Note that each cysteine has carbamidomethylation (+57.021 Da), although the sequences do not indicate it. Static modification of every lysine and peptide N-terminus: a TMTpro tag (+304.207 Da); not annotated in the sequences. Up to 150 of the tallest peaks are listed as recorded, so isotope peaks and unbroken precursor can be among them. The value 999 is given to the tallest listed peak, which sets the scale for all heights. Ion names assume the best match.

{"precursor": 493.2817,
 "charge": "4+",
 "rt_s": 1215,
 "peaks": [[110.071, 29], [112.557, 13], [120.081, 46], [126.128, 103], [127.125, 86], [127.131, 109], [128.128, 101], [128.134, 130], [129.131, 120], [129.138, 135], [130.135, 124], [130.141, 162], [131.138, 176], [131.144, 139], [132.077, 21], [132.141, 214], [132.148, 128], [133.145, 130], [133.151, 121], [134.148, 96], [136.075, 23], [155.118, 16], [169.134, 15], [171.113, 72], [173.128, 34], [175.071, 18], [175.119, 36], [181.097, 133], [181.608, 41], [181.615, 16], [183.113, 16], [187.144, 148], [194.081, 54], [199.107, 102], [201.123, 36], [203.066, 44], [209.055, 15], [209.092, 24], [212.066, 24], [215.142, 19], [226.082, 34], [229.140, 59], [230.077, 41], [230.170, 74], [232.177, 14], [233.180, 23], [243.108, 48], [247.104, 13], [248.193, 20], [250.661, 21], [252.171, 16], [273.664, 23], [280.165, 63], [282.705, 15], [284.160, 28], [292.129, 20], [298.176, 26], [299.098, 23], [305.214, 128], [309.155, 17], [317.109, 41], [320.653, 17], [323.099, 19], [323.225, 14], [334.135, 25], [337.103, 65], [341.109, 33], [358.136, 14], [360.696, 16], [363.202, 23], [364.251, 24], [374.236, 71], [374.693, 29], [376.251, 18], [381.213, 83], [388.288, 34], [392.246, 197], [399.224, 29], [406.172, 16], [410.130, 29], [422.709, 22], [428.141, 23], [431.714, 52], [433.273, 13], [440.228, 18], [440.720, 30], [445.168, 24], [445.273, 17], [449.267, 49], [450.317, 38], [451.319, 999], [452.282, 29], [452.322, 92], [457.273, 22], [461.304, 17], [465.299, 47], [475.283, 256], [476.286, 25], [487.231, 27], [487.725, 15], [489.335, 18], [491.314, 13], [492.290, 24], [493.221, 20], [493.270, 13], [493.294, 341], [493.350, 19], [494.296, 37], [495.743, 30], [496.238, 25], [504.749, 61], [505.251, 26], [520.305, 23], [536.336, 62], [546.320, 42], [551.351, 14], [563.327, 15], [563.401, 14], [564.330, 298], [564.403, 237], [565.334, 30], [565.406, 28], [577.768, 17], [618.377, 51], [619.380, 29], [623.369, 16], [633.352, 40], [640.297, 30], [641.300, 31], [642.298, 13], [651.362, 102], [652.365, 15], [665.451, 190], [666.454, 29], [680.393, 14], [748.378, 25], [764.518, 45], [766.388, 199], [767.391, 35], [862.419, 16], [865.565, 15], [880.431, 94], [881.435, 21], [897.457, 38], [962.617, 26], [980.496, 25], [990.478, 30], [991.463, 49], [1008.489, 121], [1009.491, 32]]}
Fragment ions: 126.128 reporter ion; 127.125 reporter ion; 127.131 reporter ion; 128.128 reporter ion; 128.134 reporter ion; 129.131 reporter ion; 129.138 reporter ion; 130.135 reporter ion; 130.141 reporter ion; 131.138 reporter ion; 131.144 reporter ion; 132.141 reporter ion; 132.148 reporter ion; 133.145 reporter ion; 133.151 reporter ion; 134.148 reporter ion; 171.113 internal PT-CO; 173.128 internal TV-CO; 175.071 internal SD-CO; 181.097 internal PT-H2O; 183.113 internal TV-H2O; 199.107 internal PT; 201.123 internal TV; 203.066 internal SD; 230.077 internal DN; 243.108 internal NQ; 280.165 internal PTV-H2O; 282.705 y2++; 298.176 internal PTV; 299.098 internal SDN-H2O; 305.214 whole tag; 317.109 internal SDN; 358.136 internal DNQ; 364.251 a1+; 392.246 b1+; 399.224 internal PTVT; 445.168 internal SDNQ; 451.319 y1+; 452.322 y1+ isotope; 465.299 a2+; 475.283 b2-H2O+; 476.286 b2-H2O+ isotope; 536.336 a3+; 546.320 b3-H2O+; 564.330 b3+; 564.403 y2+; 565.334 b3+ isotope; 565.406 y2+ isotope; 623.369 a4+; 633.352 b4-H2O+; 651.362 b4+; 652.365 b4+ isotope; 665.451 y3+; 666.454 y3+ isotope; 748.378 b5-H2O+; 764.518 y4+; 766.388 b5+; 767.391 b5+ isotope; 862.419 b6-H2O+; 865.565 y5+; 880.431 b6+; 881.435 b6+ isotope; 962.617 y6+; 980.496 a7+; 990.478 b7-H2O+; 991.463 b7-NH3+; 1008.489 b7+; 1009.491 b7+ isotope
Sequences that fit:
  STASDNQPTVTIK: 99%
Modified residues: only the fixed ones
Formula: C72[13C]14H146N18[15N]4O29
Precursor error: -0.0 ppm
Explained intensity: 71%
Backbone bonds with an ion: 11 of 12
Taxon: Homo sapiens
Termini: one end was not made by the enzyme
Residues whose order the peaks leave open: T2-A3

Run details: Derived from Homo sapiens. Recorded for this sample: material: Merkel cell carcinoma cells. Digestion: trypsin. Spectra were recorded on Orbitrap Eclipse using HCD fragmentation.